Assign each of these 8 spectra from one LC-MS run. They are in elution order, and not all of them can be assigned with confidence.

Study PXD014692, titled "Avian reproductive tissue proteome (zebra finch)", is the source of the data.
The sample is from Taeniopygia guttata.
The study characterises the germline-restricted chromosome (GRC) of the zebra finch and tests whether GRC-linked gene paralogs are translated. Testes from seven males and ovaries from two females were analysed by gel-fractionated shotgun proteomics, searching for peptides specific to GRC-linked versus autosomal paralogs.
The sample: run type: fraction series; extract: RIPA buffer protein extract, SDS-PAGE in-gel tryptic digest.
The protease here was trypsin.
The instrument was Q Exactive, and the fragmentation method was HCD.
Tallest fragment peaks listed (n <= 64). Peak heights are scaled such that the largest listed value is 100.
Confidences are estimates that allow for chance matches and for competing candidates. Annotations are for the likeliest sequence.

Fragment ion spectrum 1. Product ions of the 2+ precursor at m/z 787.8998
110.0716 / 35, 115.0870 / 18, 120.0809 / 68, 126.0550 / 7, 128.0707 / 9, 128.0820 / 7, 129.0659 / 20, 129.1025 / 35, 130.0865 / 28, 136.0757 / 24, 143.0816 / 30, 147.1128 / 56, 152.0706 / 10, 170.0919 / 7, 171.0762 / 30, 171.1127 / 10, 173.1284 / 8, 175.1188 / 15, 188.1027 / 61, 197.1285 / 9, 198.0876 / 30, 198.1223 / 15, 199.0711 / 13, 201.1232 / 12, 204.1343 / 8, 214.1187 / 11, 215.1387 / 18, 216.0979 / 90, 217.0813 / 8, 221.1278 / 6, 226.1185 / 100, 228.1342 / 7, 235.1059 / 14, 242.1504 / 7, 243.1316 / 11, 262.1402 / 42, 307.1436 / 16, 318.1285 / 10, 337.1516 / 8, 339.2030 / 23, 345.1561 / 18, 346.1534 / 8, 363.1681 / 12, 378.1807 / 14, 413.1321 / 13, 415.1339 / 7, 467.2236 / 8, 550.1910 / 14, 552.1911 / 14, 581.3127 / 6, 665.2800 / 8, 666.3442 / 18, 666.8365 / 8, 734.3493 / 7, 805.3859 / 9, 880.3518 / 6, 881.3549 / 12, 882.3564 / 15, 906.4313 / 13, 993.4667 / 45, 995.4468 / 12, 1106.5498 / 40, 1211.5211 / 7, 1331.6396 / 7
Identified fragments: 147.1128 -> y1, 307.1436 -> y2, 378.1807 -> y3, 734.3493 -> y6, 805.3859 -> y7, 906.4313 -> y8, 993.4667 -> y9, 1106.5498 -> y10, 243.1316 -> b2, 129.1025 -> y1-H2O, 130.0865 -> y1-NH3, 215.1387 -> a2, 339.2030 -> int PQI, 345.1561 -> int LAC[Carbamidomethyl]
Peptide candidates:
* LEPQISTANELAC[Carbamidomethyl]K with an M+1 precursor - 99%
Mods: carbamidomethylation on C13
Elemental formula: C66H112N18O24S
Intensity explained: 26%
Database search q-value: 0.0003
Species: Taeniopygia guttata

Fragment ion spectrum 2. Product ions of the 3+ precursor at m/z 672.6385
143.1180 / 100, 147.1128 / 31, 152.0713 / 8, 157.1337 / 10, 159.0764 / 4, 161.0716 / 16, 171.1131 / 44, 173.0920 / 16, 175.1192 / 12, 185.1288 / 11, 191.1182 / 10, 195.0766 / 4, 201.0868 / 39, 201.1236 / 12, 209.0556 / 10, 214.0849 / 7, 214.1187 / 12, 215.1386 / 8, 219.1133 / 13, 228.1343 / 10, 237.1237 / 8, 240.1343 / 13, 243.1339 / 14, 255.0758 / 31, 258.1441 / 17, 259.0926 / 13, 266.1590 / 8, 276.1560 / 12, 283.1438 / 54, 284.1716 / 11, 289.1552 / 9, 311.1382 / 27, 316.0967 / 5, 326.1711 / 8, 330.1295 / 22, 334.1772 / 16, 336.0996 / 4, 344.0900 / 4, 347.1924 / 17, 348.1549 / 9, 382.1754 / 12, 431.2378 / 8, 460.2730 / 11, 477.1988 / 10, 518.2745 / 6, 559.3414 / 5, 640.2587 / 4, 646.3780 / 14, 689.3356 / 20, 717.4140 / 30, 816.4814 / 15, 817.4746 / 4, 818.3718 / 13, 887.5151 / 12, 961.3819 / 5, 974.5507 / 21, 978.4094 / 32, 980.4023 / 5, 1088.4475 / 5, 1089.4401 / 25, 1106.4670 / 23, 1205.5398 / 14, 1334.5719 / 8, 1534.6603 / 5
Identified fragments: 147.1128 -> y1, 284.1716 -> y2, 431.2378 -> y3, 518.2745 -> y4, 689.3356 -> y6, 818.3718 -> y7, 978.4094 -> y8, 1106.4670 -> y9, 1205.5398 -> y10, 1334.5719 -> y11, 1534.6603 -> y13, 171.1131 -> b2, 334.1772 -> b3, 266.1590 -> y2-H2O, 961.3819 -> y8-NH3, 1088.4475 -> y9-H2O, 1089.4401 -> y9-NH3, 143.1180 -> a2, 330.1295 -> int AEE, 348.1549 -> int FAE, 382.1754 -> int YFA, 477.1988 -> int FAEE
Peptide candidates:
* AVYFAEEVQC[Carbamidomethyl]EGNSFHK with an M+1 precursor - 99%
Mods: carbamidomethylation on C10
Elemental formula: C89H127N23O29S
Intensity explained: 43%
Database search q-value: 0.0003
Species: Taeniopygia guttata

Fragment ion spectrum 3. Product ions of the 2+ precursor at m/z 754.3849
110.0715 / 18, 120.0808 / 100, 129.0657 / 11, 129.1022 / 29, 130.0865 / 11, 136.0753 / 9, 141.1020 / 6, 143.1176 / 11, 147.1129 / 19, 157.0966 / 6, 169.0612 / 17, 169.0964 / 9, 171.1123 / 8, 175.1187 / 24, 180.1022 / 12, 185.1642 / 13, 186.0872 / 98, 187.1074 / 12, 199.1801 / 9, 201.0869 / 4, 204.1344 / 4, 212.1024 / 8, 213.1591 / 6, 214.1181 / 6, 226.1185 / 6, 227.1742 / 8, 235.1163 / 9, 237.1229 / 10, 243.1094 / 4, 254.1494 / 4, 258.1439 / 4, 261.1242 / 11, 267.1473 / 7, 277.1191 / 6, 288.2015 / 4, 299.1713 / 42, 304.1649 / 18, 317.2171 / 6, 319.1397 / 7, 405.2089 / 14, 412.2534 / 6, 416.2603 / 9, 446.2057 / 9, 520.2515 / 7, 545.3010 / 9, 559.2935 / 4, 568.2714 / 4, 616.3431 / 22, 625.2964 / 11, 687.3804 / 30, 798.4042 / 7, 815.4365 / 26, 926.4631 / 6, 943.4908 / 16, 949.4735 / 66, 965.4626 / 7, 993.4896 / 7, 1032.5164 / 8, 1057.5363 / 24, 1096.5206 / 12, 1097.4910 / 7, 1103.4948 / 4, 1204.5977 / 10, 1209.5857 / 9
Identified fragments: 147.1129 -> y1, 405.2089 -> y4, 568.2714 -> y5, 625.2964 -> y6, 949.4735 -> y9, 1096.5206 -> y10, 1209.5857 -> y11, 186.0872 -> b2, 299.1713 -> b3, 412.2534 -> b4, 559.2935 -> b5, 129.1022 -> y1-H2O, 130.0865 -> y1-NH3, 1032.5164 -> y10-CH4SO, 169.0612 -> b2-NH3, 136.0753 -> imm Y
Peptide candidates:
* GQILM[Oxidation]PNIGYGSNK - 75%
* something else - 25%

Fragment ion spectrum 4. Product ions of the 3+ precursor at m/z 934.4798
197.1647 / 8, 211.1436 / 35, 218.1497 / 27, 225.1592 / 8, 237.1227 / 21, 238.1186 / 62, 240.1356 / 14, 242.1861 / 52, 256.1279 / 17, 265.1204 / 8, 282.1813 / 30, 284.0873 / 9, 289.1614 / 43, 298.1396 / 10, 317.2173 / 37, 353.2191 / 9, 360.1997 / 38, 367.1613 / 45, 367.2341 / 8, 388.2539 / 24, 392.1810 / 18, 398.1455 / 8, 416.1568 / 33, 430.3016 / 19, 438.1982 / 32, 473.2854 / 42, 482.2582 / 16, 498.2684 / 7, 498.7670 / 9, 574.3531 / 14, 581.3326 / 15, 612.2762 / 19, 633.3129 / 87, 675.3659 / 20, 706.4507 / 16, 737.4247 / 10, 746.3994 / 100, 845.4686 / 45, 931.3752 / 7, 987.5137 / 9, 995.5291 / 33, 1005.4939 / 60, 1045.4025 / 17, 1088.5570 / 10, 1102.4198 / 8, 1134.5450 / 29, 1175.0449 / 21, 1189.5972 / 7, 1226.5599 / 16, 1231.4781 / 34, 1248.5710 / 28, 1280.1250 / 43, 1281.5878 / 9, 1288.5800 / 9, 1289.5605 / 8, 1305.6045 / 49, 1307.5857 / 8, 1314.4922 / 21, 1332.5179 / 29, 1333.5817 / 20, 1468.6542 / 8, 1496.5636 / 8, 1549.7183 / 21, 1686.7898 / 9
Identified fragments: 218.1497 -> y2, 317.2173 -> y3, 388.2539 -> y4, 574.3531 -> y6, 737.4247 -> y7, 987.5137 -> y9, 1088.5570 -> y10, 1189.5972 -> y11, 1549.7183 -> y15, 1686.7898 -> y16, 1175.0449 -> y22++, 1280.1250 -> y24++, 242.1861 -> b2, 225.1592 -> b2-NH3, 353.2191 -> b7-H2O++
Peptide candidates:
* LKPIAAEVYEHSEGSTTSYYSVAVAK with an M+1 precursor - 90%
Mods: none
Elemental formula: C126H194N30O42
Intensity explained: 20%
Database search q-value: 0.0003
Species: Taeniopygia guttata

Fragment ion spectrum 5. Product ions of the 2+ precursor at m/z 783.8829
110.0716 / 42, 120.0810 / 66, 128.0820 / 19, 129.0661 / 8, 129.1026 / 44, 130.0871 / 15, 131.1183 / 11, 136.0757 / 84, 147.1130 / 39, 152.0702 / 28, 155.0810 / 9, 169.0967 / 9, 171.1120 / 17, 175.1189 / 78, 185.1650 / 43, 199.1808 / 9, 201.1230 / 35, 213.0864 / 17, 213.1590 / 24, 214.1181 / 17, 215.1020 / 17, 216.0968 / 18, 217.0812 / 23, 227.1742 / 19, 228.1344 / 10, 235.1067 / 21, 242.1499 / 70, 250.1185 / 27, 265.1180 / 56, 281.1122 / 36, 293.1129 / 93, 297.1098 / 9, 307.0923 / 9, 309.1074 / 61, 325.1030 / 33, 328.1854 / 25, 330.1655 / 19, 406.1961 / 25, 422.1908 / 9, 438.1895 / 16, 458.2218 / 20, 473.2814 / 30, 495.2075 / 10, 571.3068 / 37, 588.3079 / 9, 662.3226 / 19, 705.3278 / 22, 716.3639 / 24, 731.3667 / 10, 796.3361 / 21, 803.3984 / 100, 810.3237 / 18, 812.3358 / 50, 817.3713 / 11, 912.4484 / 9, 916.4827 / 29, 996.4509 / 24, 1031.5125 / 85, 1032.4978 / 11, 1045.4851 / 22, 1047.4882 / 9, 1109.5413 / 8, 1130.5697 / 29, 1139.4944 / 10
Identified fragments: 175.1189 -> y1, 812.3358 -> y7, 996.4509 -> y9, 1109.5413 -> y10, 217.0812 -> b2, 330.1655 -> b3, 458.2218 -> b4, 571.3068 -> b5, 136.0757 -> imm Y
Peptide candidates:
* TDIQIALP[Oxidation]SGC[Carbamidomethyl]YGR - 35%
* something else - 65%

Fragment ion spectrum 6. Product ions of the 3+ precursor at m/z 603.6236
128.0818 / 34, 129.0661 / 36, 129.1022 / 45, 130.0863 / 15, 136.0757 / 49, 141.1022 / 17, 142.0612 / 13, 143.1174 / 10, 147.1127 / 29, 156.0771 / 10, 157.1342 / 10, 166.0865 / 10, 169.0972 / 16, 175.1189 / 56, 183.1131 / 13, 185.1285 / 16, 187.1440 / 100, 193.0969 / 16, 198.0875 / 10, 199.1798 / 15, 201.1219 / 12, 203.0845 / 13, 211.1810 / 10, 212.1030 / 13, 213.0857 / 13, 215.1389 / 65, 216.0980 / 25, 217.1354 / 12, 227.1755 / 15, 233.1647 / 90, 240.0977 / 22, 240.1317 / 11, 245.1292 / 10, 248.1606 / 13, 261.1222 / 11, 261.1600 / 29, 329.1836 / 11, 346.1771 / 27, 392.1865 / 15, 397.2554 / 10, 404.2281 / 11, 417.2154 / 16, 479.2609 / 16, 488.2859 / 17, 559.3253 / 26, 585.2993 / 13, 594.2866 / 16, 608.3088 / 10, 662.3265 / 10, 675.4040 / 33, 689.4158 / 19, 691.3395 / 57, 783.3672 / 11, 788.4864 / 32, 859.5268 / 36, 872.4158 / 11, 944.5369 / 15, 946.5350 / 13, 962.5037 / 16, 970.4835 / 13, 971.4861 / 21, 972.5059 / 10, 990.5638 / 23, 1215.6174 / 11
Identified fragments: 147.1127 -> y1, 479.2609 -> y4, 240.1317 -> y4++, 594.2866 -> y5, 691.3395 -> y6, 346.1771 -> y6++, 169.0972 -> b2, 872.4158 -> b9, 971.4861 -> b10, 129.1022 -> y1-H2O, 130.0863 -> y1-NH3, 404.2281 -> y3-H2O, 783.3672 -> b8-H2O, 141.1022 -> a2
Peptide candidates:
* PAPDFTATAVM[Oxidation]PDGQFK - 90%
Mods: oxidation on M11
Elemental formula: C81H121N19O26S
Intensity explained: 22%
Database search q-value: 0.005

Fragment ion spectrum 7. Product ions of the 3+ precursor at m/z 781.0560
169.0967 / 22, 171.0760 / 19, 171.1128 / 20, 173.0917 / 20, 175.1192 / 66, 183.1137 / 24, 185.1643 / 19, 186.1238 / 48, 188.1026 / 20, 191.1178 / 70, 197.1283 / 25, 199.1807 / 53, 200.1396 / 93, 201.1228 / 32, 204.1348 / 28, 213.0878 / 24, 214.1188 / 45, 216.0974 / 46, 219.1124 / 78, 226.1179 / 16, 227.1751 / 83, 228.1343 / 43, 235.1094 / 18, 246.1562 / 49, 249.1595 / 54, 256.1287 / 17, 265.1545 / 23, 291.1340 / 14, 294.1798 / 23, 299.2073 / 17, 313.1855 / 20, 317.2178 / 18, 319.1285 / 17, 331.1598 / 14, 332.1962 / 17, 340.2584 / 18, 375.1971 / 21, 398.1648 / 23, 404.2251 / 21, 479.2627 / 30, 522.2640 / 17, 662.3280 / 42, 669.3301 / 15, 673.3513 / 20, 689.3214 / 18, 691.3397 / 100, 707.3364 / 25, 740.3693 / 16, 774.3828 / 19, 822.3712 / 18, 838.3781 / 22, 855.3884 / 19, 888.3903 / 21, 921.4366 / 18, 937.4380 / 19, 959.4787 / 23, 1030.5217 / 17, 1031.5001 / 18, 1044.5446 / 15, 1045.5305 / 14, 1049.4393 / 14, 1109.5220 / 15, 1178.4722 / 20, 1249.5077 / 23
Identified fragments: no ion series assigned
Peptide candidates: none found

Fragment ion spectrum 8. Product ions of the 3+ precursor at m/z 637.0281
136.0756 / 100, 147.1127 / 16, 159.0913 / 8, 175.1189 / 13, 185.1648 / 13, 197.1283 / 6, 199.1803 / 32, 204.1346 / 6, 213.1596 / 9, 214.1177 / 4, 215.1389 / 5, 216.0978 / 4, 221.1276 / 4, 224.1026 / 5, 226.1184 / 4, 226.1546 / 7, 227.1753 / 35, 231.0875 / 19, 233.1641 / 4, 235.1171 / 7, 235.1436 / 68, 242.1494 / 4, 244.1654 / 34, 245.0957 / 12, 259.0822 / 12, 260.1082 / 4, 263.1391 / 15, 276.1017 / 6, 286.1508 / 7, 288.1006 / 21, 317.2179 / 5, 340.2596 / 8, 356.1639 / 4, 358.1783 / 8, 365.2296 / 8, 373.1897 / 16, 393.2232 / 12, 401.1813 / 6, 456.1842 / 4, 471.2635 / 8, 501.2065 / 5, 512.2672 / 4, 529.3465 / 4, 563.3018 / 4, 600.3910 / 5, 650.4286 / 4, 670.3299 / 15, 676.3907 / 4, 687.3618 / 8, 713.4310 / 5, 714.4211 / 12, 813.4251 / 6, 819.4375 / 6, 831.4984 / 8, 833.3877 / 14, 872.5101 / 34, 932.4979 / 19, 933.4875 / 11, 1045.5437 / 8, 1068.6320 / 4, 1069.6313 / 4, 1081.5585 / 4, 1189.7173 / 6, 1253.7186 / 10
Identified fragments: 147.1127 -> y1, 244.1654 -> y2, 714.4211 -> y6, 1069.6313 -> y9, 1253.7186 -> y11, 263.1391 -> b2, 1081.5585 -> b10, 226.1546 -> y2-H2O, 1189.7173 -> y11-CH4SO, 235.1436 -> a2, 242.1494 -> int VAA, 358.1783 -> int IPM[Oxidation], 393.2232 -> int AAIH, 471.2635 -> int IPM[Oxidation]L, 136.0756 -> imm Y
Peptide candidates:
* YVAAIHPSLEIPM[Oxidation]LIPK with an M+1 precursor - 75%
* something else - 25%